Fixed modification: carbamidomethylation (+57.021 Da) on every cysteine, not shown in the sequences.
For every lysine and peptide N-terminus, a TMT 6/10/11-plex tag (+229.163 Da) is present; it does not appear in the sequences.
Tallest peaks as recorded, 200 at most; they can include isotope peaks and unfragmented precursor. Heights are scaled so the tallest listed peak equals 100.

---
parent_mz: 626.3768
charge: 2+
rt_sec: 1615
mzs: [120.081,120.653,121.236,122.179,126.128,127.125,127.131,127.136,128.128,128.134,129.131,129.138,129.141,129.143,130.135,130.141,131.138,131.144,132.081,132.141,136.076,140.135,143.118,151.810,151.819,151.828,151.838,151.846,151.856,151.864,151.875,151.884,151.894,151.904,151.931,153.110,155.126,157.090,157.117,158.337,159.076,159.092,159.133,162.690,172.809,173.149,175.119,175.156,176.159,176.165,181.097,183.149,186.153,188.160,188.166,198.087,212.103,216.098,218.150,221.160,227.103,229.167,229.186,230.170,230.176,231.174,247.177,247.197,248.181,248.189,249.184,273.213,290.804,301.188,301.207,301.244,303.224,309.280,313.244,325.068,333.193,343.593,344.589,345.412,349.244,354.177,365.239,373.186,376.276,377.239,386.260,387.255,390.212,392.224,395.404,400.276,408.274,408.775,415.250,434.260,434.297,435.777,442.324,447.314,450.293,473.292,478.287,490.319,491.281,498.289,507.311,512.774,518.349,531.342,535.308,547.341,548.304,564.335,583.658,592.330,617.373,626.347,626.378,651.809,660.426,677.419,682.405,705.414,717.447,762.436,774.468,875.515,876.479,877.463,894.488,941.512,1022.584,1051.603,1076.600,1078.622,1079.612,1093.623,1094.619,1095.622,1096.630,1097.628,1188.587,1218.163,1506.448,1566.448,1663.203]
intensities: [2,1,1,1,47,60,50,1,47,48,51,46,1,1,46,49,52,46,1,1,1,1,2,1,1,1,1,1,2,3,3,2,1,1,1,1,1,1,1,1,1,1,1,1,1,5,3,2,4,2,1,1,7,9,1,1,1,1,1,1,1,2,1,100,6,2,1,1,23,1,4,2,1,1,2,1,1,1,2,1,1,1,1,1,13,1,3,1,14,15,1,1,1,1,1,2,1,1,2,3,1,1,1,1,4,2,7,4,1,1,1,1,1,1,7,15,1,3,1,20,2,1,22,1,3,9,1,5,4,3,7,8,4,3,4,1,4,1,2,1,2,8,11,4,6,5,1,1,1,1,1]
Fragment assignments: 230.170: intact tag, 127.125: reporter ion, 131.138: reporter ion, 129.131: reporter ion, 127.131: reporter ion, 130.141: reporter ion, 128.134: reporter ion, 128.128: reporter ion, 126.128: reporter ion, 130.135: reporter ion, 131.144: reporter ion, 129.138: reporter ion, 626.378: precursor 2+, 592.330: b4, 547.341: y3, 377.239: b1, 376.276: y1, 349.244: a1, 677.419: a5, 875.515: y7, 774.468: y6, 478.287: b2, 535.308: b3, 705.414: b5, 490.319: y2, 876.479: b7, 717.447: y5, 450.293: a2, 762.436: b6, 564.335: a4, 660.426: y4, 120.081: imm F, 473.292: y2-NH3, 231.174: intact tag isotope, 617.373: precursor-H2O 2+, 216.098: int TGG, 507.311: a3, 132.141: reporter ion isotope, 127.136: reporter ion, 198.087: int TGG-H2O, 129.141: reporter ion, 129.143: reporter ion
Ranking:
1. FTGGIGNK, confident
Calculated mass: 1250.7389 Da
Precursor mass error: +0.1 ppm
Intensity explained: 80%
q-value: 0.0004
Protein: Glutamate decarboxylase 2 (Gad2, Q05683)
Residues: 36-43
Order not shown by the fragments: none

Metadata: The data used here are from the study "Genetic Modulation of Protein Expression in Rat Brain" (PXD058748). The sample was taken from Rattus norvegicus. The proteins underwent trypsin digestion. Fragmentation by HCD; spectra measured on Orbitrap Fusion.